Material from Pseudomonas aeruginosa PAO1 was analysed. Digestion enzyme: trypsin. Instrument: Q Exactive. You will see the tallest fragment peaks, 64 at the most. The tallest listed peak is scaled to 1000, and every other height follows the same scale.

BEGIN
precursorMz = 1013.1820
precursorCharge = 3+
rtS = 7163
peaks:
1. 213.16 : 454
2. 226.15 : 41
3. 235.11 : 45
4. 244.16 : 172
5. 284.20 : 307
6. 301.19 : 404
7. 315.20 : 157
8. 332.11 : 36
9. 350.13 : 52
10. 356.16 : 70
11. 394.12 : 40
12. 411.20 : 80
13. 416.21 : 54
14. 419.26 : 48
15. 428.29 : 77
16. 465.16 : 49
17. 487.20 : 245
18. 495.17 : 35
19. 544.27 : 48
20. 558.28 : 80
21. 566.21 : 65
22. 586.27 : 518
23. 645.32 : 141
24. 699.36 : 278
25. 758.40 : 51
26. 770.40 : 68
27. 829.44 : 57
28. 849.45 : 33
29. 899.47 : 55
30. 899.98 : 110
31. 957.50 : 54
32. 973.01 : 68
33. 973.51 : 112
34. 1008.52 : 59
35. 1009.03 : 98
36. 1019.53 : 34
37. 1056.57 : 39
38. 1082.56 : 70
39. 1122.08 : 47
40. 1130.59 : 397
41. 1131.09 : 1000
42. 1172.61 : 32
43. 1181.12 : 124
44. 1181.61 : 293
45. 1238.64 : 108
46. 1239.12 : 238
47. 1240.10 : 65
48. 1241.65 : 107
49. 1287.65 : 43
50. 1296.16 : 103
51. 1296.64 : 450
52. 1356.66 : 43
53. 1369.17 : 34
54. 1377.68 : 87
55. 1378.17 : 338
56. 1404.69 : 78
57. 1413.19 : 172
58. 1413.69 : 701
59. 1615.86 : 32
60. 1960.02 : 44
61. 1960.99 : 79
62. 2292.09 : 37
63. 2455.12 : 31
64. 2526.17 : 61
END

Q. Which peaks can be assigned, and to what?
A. 213.16: b2 | 226.15: y2-H2O | 244.16: y2 | 284.20: b3 | 301.19: y3 | 332.11: int DDT | 350.13: int AYD | 394.12: int YDD | 416.21: y4 | 465.16: int AYDD | 495.17: int YDDT | 544.27: y5 | 645.32: y6 | 758.40: y7 | 829.44: y8 | 899.47: y17 2+ | 899.98: y17 2+ isotope | 957.50: y9 | 973.01: y18 2+ | 973.51: y18 2+ isotope | 1008.52: y19 2+ | 1009.03: y19 2+ isotope | 1056.57: y10 | 1122.08: y21-NH3 2+ | 1130.59: y21 2+ | 1131.09: y21 2+ isotope | 1172.61: y22-NH3 2+ | 1181.12: y22 2+ | 1181.61: y22 2+ isotope | 1238.64: y23 2+ | 1239.12: b23-NH3 2+ | 1241.65: y12 | 1287.65: y24-NH3 2+ | 1296.16: y24 2+ | 1356.66: y13 | 1369.17: b25 2+ | 1377.68: y25 2+ | 1404.69: y26-NH3 2+ | 1413.19: y26 2+

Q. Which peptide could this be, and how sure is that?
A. {"VIAYDDTPFAFTALRN[+0.9840]GQVQAITQDGPK": "confident, 98%"}

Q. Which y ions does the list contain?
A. y2, y3, y4, y5, y6, y7, y8, y9, y10, y12, y13, y17, y18, y19, y21, y22, y23, y24, y25 and y26.

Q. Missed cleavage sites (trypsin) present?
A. 1, after R15.